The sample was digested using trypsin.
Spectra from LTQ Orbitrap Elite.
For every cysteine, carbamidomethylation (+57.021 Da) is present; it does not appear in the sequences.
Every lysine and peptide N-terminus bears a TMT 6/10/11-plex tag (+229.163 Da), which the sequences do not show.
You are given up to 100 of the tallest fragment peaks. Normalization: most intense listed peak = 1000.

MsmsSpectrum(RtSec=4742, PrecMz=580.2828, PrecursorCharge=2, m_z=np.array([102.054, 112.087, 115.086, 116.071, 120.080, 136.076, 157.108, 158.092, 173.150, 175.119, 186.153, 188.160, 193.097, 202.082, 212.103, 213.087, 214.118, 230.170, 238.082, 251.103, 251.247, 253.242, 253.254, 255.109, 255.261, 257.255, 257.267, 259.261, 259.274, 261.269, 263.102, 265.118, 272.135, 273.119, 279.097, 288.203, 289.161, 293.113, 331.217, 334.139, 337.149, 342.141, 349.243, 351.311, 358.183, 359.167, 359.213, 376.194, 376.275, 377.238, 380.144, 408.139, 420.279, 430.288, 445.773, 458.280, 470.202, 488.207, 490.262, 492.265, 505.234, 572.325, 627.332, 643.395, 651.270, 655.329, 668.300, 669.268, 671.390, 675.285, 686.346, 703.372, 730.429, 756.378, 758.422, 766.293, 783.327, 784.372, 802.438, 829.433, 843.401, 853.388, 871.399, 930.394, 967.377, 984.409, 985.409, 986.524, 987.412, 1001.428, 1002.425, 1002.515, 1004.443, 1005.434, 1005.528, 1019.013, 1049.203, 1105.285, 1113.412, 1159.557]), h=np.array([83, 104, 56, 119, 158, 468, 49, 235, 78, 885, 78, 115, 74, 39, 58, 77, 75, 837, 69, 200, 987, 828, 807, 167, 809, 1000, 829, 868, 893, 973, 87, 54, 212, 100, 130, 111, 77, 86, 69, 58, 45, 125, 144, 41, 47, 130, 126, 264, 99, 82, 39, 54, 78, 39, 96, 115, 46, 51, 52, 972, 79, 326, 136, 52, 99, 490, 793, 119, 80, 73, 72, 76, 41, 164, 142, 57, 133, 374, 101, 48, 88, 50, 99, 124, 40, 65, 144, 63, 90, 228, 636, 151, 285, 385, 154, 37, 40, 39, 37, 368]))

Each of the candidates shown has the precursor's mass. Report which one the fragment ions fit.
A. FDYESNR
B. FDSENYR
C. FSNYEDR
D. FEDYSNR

FDYESNR, listed as A.

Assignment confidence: 0.99
Fragment ions: {"b(2)": 492.27, "y(1)": 175.12, "tag ion": 230.17, "y(5)": 668.30, "b(3)": 655.33, "immonium Y": 136.08, "b(4)": 784.37, "p": 1159.56, "y(3)": 376.19, "y(1)-17": 158.09, "y(2)-17": 272.14, "a(4)": 756.38, "immonium F": 120.08, "a(1)": 349.24, "a(3)": 627.33, "y(6)": 783.33, "y(3)-17": 359.17, "immonium R-17": 112.09, "y(5)-17": 651.27, "b(5)": 871.40, "immonium E": 102.05, "b(1)": 377.24, "y(4)": 505.23, "y(2)": 289.16, "y(6)-17": 766.29, "internal DYE": 408.14, "y(4)-17": 488.21, "b(5)-18": 853.39, "y(1)-18": 157.11, "y(3)-18": 358.18, "internal YES": 380.14}